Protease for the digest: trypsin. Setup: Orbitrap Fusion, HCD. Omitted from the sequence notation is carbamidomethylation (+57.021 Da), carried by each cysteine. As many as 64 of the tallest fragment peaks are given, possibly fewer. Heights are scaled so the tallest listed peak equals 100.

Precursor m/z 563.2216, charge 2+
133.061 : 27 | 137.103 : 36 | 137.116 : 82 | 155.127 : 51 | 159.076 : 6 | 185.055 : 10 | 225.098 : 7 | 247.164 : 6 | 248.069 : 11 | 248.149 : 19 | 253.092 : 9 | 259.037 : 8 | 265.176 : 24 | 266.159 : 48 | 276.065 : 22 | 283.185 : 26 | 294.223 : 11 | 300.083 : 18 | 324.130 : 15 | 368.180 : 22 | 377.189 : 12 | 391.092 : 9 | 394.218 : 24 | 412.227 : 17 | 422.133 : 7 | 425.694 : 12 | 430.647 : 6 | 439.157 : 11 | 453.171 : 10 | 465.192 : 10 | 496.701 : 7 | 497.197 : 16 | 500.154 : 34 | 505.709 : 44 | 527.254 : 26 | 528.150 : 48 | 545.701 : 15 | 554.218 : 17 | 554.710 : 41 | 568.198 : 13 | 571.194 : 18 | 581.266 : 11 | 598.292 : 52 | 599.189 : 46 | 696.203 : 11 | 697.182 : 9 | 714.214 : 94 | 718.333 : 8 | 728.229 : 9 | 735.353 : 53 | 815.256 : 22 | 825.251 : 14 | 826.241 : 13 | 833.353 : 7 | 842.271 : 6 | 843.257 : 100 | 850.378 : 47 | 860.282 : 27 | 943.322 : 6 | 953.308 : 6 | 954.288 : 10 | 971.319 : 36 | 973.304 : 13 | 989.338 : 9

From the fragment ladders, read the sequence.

Precursor (2+) at m/z 563.2216: neutral mass 1124.429 Da.

From a start of water plus a proton (19.018), the y ions read from the C-terminal end:
y1 155.127: +136.109 = K(+8.01)
y2 283.185: +128.058 = Q
y3 412.227: +129.042 = E
y4 527.254: +115.027 = D
y5 598.292: +71.038 = A
y6 735.353: +137.061 = H
y7 850.378: +115.025 = D
Gap between the last y ion and the whole peptide (MH+): 275.06 = a gap, perhaps C(+57.02) + D

b ladder (N-terminus first), start = proton (1.007):
b2 276.065: +275.058 = a gap, perhaps C(+57.02) + D
b3 391.092: +115.027 = D
b4 528.150: +137.058 = H
b5 599.189: +71.039 = A
b6 714.214: +115.025 = D
b7 843.257: +129.043 = E
b8 971.319: +128.062 = Q
From the end of the b ladder to the whole peptide (MH+, less water): 136.11 = K(+8.01)

These singly charged ions give only part of the sequence: [275.058 Da]DHADEQK[Label:13C(6)15N(2)].

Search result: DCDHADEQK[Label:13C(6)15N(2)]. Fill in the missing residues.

DC[Carbamidomethyl] accounts for the 275.058 gap (calc. 275.058).
Whole peptide: calculated 1124.428 Da, measured 1124.429.

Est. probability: 0.99
Labelled peaks: y1-H2O+ = 137.116, y1+ = 155.127, int. DH-CO = 225.098, a2+ = 248.069, int. DH = 253.092, y2-H2O+ = 265.176, y2-NH3+ = 266.159, b2+ = 276.065, y2+ = 283.185, int. DHA = 324.130, y6++ = 368.180, b3+ = 391.092, y3-H2O+ = 394.218, y3+ = 412.227, b7++ = 422.133, y7++ = 425.694, int. DHAD = 439.157, int. HADE = 453.171, y8-H2O++ = 496.701, y8-NH3++ = 497.197, a4+ = 500.154, y8++ = 505.709, y4+ = 527.254, b4+ = 528.150, precursor-H2O++ = 554.218, precursor-NH3++ = 554.710, a5+ = 571.194, y5-NH3+ = 581.266, y5+ = 598.292, b5+ = 599.189, b6-H2O+ = 696.203, b6+ = 714.214, y6+ = 735.353, b7-H2O+ = 825.251, y7-NH3+ = 833.353, b7+ = 843.257, y7+ = 850.378, a8+ = 943.322, b8-H2O+ = 953.308, b8-NH3+ = 954.288, b8+ = 971.319